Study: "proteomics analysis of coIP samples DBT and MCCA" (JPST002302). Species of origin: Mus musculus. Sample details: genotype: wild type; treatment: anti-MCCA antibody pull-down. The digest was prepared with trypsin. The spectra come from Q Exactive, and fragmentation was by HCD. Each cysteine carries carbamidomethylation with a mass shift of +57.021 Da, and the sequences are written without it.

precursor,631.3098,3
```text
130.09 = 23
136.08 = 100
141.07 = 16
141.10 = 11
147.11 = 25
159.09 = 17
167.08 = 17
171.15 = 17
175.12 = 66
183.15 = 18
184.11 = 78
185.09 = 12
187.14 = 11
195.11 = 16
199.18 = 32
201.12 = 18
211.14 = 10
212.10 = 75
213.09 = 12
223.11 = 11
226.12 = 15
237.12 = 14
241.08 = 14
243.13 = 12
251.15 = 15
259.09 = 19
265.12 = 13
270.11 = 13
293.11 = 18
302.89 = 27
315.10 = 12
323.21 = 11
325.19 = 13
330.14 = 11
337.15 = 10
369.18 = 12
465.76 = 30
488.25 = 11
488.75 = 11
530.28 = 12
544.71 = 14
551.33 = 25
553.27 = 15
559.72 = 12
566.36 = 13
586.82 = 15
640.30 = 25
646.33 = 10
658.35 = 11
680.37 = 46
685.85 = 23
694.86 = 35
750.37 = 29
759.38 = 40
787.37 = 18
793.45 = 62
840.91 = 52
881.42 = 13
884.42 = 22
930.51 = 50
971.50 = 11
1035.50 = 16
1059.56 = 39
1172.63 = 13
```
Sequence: [Delta:H(2)C(2)]-NAYEESLEHLETFKR
Confidence: 85%
Could also be: anything else (prob. 15%)
Monoisotopic mass: 1890.9112 Da; Precursor mass error: -1.9 ppm; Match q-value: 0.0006
Fragment matches:
ion	m/z
immonium Y	136.08
b1	141.07
y1	175.12
a2	184.11
int(SL)	201.12
b2	212.10
int(EE-H2O)	241.08
int(LE)	243.13
int(HL)	251.15
int(EE)	259.09
int(YE-CO)	265.12
int(YE)	293.11
y7²⁺	465.76
y8²⁺	530.28
y4	551.33
y5	680.37
y11-H2O²⁺	685.85
y11²⁺	694.86
y12-H2O²⁺	750.37
y12²⁺	759.38
y6	793.45
y13²⁺	840.91
y7	930.51
y8	1059.56
y9	1172.63